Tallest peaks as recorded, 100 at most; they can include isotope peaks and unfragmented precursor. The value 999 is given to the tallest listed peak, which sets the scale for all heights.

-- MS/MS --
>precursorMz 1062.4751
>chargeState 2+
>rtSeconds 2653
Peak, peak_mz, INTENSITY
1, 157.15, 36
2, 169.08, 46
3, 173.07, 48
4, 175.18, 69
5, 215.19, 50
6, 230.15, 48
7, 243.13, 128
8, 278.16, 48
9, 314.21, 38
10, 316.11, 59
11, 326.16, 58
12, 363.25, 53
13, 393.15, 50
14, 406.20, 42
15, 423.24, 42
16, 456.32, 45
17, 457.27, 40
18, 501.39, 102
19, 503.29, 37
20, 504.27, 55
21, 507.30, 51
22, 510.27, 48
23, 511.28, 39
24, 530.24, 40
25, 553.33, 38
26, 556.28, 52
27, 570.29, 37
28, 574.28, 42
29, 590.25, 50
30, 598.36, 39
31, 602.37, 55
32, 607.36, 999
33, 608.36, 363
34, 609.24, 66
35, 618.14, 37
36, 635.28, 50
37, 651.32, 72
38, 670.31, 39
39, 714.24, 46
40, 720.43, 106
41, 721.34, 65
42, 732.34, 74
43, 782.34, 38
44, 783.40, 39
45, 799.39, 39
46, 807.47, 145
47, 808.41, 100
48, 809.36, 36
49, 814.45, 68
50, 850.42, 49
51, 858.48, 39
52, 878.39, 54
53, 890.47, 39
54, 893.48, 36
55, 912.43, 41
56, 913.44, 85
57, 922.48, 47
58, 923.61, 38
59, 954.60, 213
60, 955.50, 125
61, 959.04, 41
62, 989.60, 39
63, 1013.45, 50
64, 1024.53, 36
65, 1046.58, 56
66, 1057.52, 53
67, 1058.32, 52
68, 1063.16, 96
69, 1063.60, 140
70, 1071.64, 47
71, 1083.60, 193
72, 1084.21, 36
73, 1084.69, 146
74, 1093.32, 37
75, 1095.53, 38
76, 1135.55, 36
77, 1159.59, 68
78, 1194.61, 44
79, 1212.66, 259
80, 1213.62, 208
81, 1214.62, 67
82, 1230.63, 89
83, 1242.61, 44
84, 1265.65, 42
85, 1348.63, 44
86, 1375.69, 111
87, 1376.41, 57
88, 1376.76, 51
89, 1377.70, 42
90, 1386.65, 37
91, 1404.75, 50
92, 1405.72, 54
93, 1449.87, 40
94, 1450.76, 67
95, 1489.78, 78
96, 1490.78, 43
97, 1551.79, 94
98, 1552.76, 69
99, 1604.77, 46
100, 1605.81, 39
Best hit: LEYNDNYEEFSIPFGMR
Reliability: 0.99
Error: +2.4 ppm
Explained intensity: 51%
Bond coverage: 14 of 16
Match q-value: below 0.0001
Protein's organism: Nitrosopumilus maritimus
Neutral mass: 2122.936 Da
Residues whose order the peaks leave open: L1-E2, G15-M16
Annotation: 175.18 -> y1, 363.25 -> y3, 510.27 -> y4, 607.36 -> y5, 720.43 -> y6, 807.47 -> y7, 954.60 -> y8, 1083.60 -> y9, 1212.66 -> y10, 1375.69 -> y11, 1489.78 -> y12, 1604.77 -> y13, 243.13 -> b2, 406.20 -> b3, 635.28 -> b5, 912.43 -> b7, 1404.75 -> b11, 157.15 -> y1-18, 1194.61 -> y10-18, 503.29 -> b4-17, 732.34 -> b6-17, 1024.53 -> b8-17, 1386.65 -> b11-18, 215.19 -> a2, 1013.45 -> a8, 608.36 -> y5 M+1, 955.50 -> y8 M+1, 1213.62 -> y10 M+1, 1405.72 -> b11 M+1, 1490.78 -> y12 M+1, 1605.81 -> y13 M+1

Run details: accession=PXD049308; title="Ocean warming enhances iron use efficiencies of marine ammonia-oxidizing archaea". Sample source (organism): Nitrosopumilus maritimus SCM1. The sample: strain: SCM1; material: whole cells; medium: trace metal clean medium with 1 mM ammonia. Cleavage enzyme: trypsin. Spectra from Orbitrap Fusion. Fragment m/z values are accurate only to about 0.5.